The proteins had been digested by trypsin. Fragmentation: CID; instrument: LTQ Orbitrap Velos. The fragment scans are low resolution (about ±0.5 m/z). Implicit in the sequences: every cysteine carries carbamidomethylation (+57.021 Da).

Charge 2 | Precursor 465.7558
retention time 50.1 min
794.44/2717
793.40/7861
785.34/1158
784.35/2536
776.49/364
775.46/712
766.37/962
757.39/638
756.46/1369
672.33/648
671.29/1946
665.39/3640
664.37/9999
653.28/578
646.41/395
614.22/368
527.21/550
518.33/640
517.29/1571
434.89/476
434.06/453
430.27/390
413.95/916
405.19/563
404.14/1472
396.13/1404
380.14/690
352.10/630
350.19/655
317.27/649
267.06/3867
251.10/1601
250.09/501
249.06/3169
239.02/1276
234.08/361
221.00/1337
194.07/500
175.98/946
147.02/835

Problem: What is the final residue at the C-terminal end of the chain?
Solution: K = lysine.

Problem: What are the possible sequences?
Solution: HEFLSGLK, probability 99%

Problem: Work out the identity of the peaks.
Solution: y1 147.02 | y3 317.27 | y4 404.14 | y5 517.29 | y6 664.37 | y7 793.40 | b2 267.06 | b4 527.21 | b5 614.22 | b6 671.29 | b7 784.35 | y6-H2O 646.41 | y7-H2O 775.46 | b2-H2O 249.06 | b3-H2O 396.13 | b6-H2O 653.28 | b7-H2O 766.37 | a2 239.02 | y4 M+1 405.19 | y5 M+1 518.33 | y6 M+1 665.39 | b6 M+1 672.33 | y7-H2O M+1 776.49 | b7 M+1 785.34 | y7 M+1 794.44

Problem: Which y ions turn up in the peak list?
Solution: y1, y3, y4, y5, y6 and y7.

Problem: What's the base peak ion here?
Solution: m/z 664.37, ion y6, the last 6 residues (FLSGLK), charge 1+.